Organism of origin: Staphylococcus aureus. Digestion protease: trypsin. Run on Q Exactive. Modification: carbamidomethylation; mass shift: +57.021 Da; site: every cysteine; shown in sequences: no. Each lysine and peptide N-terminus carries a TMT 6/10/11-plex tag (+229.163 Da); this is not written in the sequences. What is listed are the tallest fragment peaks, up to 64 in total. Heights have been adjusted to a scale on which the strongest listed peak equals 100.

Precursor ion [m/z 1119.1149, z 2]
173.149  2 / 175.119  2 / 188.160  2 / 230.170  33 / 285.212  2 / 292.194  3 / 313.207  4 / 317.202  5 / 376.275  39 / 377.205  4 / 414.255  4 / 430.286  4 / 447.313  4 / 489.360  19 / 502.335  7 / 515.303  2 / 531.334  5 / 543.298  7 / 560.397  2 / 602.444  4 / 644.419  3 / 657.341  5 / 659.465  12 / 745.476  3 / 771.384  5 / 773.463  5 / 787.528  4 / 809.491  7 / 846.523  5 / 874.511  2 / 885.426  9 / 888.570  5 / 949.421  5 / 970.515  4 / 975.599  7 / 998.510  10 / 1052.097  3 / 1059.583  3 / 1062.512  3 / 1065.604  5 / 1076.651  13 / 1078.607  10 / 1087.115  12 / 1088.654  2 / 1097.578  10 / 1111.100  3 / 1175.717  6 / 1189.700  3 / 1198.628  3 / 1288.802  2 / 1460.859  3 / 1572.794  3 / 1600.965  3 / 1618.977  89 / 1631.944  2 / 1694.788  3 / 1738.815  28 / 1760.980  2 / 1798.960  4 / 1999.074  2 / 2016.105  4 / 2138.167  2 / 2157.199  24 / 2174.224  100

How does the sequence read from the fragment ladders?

The precursor appears at m/z 1119.1149 with charge 2+; its neutral mass is 2236.215 Da.

From the C-terminus, the y series, with water plus one proton (19.018) as its origin:
y1 376.275: +357.257 = K(+229.16)
y2 489.360: +113.085 = L/I
y3 602.444: +113.084 = L/I
y4 659.465: +57.021 = G
y5 787.528: +128.063 = Q
y6 888.570: +101.042 = T
y7 975.599: +87.029 = S
y8 1076.651: +101.052 = T
y9 1175.717: +99.066 = V
y10 1288.802: +113.085 = L/I
The whole peptide (MH+) lies 948.42 above the last y ion, matching a gap, left open

b ions in order from the N-terminus, measured from a proton (1.007):
b1 377.205: +376.198 = M(+15.99) with the terminal +229.16
b? 949.421: +572.216 = a gap, left open
b? 1062.512: +113.091 = L/I

From these steps alone: M[+15.9949]<572.216>LVTSTQGLLK. Leu and Ile weigh the same, so both are written L.

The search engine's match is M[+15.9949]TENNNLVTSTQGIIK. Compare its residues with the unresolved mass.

TENNN accounts for the 572.216 gap (calc. 572.219).
Peptide mass: 2236.214 Da (calculated).

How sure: confident
Matched peaks:
intact tag: 230.17
y1: 376.28
b1: 377.21
b2-CH4SO: 414.26
y2: 489.36
b3-CH4SO: 543.30
y3: 602.44
b4-CH4SO: 657.34
y4: 659.47
b5-CH4SO: 771.38
y5: 787.53
b6-CH4SO: 885.43
y6: 888.57
b6: 949.42
y7: 975.60
b7-CH4SO: 998.51
b7: 1062.51
y8: 1076.65
prec-CH4SO^2+: 1087.12
b8-CH4SO: 1097.58
y9: 1175.72
b9-CH4SO: 1198.63
y10: 1288.80